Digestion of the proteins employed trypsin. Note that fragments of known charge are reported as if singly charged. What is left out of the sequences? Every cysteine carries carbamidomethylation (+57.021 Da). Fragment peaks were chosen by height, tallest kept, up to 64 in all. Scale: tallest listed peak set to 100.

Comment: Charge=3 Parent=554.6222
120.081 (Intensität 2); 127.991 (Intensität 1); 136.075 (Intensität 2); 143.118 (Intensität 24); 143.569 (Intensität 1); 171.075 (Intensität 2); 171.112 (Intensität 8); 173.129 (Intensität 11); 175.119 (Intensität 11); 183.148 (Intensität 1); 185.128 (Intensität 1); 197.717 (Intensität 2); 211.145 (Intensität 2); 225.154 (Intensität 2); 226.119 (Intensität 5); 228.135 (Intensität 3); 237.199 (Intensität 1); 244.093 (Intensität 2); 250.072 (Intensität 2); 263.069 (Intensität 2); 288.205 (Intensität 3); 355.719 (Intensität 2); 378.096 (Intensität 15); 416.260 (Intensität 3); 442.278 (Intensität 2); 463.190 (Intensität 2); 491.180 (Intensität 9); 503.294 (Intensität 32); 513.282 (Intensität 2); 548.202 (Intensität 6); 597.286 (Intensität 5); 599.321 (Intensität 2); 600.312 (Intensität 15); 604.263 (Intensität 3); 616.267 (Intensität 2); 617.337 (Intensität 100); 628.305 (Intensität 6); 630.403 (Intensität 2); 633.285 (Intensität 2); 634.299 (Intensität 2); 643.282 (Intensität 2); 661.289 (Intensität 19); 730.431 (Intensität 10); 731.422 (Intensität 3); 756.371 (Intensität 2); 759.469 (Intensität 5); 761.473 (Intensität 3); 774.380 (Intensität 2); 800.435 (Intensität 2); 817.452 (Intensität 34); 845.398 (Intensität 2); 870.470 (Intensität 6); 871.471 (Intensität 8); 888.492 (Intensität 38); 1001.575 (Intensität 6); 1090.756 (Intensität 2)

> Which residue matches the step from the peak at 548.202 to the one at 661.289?
It works out to 113.087, which fits leucine or isoleucine (L/I) (residue mass 113.084).

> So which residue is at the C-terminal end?
Arginine, written R.

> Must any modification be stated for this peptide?
Yes, oxidation on M5.

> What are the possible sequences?
- GLDDM(ox)LLASINSQIR (very high)

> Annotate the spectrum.
617.337 y5, 888.492 y8, 817.452 y7, 503.294 y4, 143.118 a2, 661.289 b6, 600.312 y5-NH3, 378.096 int DDM(ox), 175.119 y1, 730.431 y6, 491.180 int LDDM(ox), 871.471 y8-NH3, 171.112 b2, 548.202 b5, 1001.575 y9, 870.470 y8-H2O, 597.286 b6-CH4SO, 416.260 y3, 288.205 y2, 228.135 int IN, 774.380 b7, 845.398 b8, 643.282 b6-H2O, 756.371 b7-H2O, 599.321 y5-H2O, 800.435 y7-NH3, 263.069 int DM(ox), 185.128 int LA

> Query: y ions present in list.
y1, y2, y3, y4, y5, y6, y7, y8 and y9.